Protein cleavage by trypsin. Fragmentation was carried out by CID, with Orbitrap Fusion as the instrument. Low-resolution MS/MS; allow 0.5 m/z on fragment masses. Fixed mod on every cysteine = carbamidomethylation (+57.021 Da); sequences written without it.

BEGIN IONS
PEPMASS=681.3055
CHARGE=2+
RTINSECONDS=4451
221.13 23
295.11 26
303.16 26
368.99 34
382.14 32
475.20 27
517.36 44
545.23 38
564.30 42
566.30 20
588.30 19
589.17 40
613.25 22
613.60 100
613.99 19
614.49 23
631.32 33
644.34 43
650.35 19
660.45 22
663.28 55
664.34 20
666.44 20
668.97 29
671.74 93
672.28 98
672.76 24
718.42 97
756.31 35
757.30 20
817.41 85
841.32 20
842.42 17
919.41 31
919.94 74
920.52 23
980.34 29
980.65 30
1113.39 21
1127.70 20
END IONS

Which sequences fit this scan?
SFFYVENGDQR, probability 0.99

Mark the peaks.
y2 303.16
y4 475.20
y5 589.17
y5(2+) 295.11
y6 718.42
y7 817.41
y8 980.34
y9(2+) 564.30
b3 382.14
b4 545.23
b5 644.34
parent-H2O(2+) 672.28

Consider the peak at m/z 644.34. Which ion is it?
m/z 644.34 is due to b5, that is, the first 5 residues (SFFYV), charge 1+.

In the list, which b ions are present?
b3, b4 and b5.

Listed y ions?
y2, y4, y5, y6, y7, y8 and y9.